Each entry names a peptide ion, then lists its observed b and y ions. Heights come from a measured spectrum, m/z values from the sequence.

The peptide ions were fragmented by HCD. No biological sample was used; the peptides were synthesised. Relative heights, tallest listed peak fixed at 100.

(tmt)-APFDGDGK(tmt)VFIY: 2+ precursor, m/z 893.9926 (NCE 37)
295.165: 2 = y2,
301.207: 100 = b1,
398.260: 6 = b2,
545.328: 7 = b3,
623.845: 43 = b8²⁺,
660.355: 80 = b4,
673.379: 42 = b9²⁺,
717.377: 3 = b5,
743.893: 4 = y11²⁺,
746.914: 58 = b10²⁺,
803.456: 20 = b11²⁺,
832.404: 43 = b6,
889.425: 5 = b7,
898.560: 4 = y5,
955.581: 45 = y6,
1070.608: 4 = y7,
1127.630: 30 = y8,
1242.657: 8 = y9,
1246.683: 1 = b8,
1389.725: 5 = y10,
1486.778: 29 = y11

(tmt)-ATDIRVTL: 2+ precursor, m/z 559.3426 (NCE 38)
132.102: 2 = y1,
233.150: 8 = y2,
301.207: 3 = b1,
393.737: 18 = b5²⁺,
402.255: 4 = b2,
443.271: 2 = b6²⁺,
488.319: 21 = y4,
493.795: 5 = b7²⁺,
517.282: 100 = b3,
601.403: 82 = y5,
630.366: 5 = b4,
716.430: 2 = y6,
817.478: 1 = y7

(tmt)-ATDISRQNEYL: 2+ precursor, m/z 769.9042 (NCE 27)
295.165: 11 = y2,
301.207: 20 = b1,
402.255: 9 = b2,
437.253: 12 = b6²⁺,
501.283: 8 = b7²⁺,
517.282: 100 = b3,
558.304: 10 = b8²⁺,
622.825: 68 = b9²⁺,
630.366: 13 = b4,
666.309: 6 = y5,
704.357: 76 = b10²⁺,
717.398: 14 = b5,
873.499: 7 = b6,
909.442: 9 = y7,
1022.527: 50 = y8,
1238.601: 8 = y10,
1244.643: 5 = b9

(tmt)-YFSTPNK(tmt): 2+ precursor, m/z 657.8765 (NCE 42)
376.276: 89 = y1,
393.234: 72 = b1,
490.319: 11 = y2,
540.302: 36 = b2,
587.371: 100 = y3,
627.334: 44 = b3,
688.419: 13 = y4,
728.382: 19 = b4,
775.451: 13 = y5,
922.520: 10 = y6,
939.477: 3 = b6

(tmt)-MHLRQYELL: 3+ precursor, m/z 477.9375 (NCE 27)
132.102: 28 = y1,
245.186: 9 = y2,
361.211: 1 = b1,
384.231: 2 = b4²⁺,
448.260: 3 = b5²⁺,
498.270: 2 = b2,
529.792: 8 = b6²⁺,
594.313: 100 = b7²⁺,
650.855: 34 = b8²⁺

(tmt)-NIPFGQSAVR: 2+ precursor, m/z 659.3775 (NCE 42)
175.119: 34 = y1,
274.187: 4 = y2,
344.213: 100 = b1,
345.224: 12 = y3,
432.257: 4 = y4,
457.297: 43 = b2,
554.350: 1 = b3,
617.337: 4 = y6,
701.418: 7 = b4,
758.440: 4 = b5,
764.405: 3 = y7,
861.458: 24 = y8,
886.498: 2 = b6,
973.530: 2 = b7,
974.542: 4 = y9

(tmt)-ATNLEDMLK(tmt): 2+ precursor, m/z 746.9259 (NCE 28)
301.207: 28 = b1,
376.276: 35 = y1,
402.255: 12 = b2,
489.360: 14 = y2,
516.298: 18 = b3,
620.400: 90 = y3,
629.382: 14 = b4,
735.427: 27 = y4,
758.425: 25 = b5,
864.470: 23 = y5,
873.452: 100 = b6,
1004.492: 14 = b7,
1091.597: 15 = y7,
1117.576: 22 = b8,
1192.645: 23 = y8

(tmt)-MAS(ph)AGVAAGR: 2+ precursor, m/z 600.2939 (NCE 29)
175.119: 66 = y1,
232.140: 23 = y2,
303.178: 20 = y3,
361.211: 31 = b1,
374.215: 38 = y4,
432.248: 28 = b2,
530.305: 30 = y6,
601.342: 100 = y7,
768.340: 9 = y8,
826.373: 12 = b6,
897.410: 19 = b7,
968.447: 12 = b8

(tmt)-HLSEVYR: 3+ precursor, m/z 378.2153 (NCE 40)
175.119: 100 = y1,
184.118: 1 = b1²⁺,
284.176: 6 = b3²⁺,
338.182: 41 = y2,
348.698: 11 = b4²⁺,
437.251: 81 = y3,
566.293: 85 = y4,
696.388: 4 = b4

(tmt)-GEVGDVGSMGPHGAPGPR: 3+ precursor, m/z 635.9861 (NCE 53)
175.119: 13 = y1,
272.172: 5 = y2,
287.192: 17 = b1,
329.193: 3 = y3,
346.185: 5 = y7²⁺,
416.234: 59 = b2,
426.246: 22 = y4,
497.283: 8 = y5,
515.303: 19 = b3,
554.305: 31 = y6,
572.324: 20 = b4,
687.351: 100 = b5,
691.363: 8 = y7,
786.419: 5 = b6,
788.416: 2 = y8,
843.441: 10 = b7,
845.438: 5 = y9,
930.473: 6 = b8,
1118.535: 1 = b10

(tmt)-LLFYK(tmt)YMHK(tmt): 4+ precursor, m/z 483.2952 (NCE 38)
257.171: 26 = y2²⁺,
322.691: 4 = y3²⁺,
343.254: 10 = b1,
376.276: 47 = y1,
404.223: 2 = y4²⁺,
456.338: 22 = b2,
513.335: 53 = y2,
529.976: 1 = y8³⁺,
562.368: 100 = b5²⁺,
582.852: 7 = y5²⁺,
603.407: 26 = b3,
643.899: 41 = b6²⁺,
664.383: 6 = y6²⁺,
709.420: 12 = b7²⁺,
766.470: 3 = b4,
807.438: 4 = y4

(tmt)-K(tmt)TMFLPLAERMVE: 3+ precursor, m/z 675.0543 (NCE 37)
148.060: 11 = y1,
247.129: 11 = y2,
294.218: 13 = b1²⁺,
344.742: 23 = b2²⁺,
410.262: 80 = b3²⁺,
472.747: 8 = y8²⁺,
483.796: 100 = b4²⁺,
534.270: 13 = y4,
540.338: 81 = b5²⁺,
587.428: 9 = b1,
588.864: 8 = b6²⁺,
645.406: 24 = b7²⁺,
663.313: 5 = y5,
680.925: 18 = b8²⁺,
734.350: 29 = y6,
745.446: 6 = b9²⁺,
819.516: 11 = b3,
847.434: 22 = y7,
944.487: 98 = y8,
966.585: 13 = b4,
1057.571: 14 = y9,
1079.669: 11 = b5,
1204.639: 12 = y10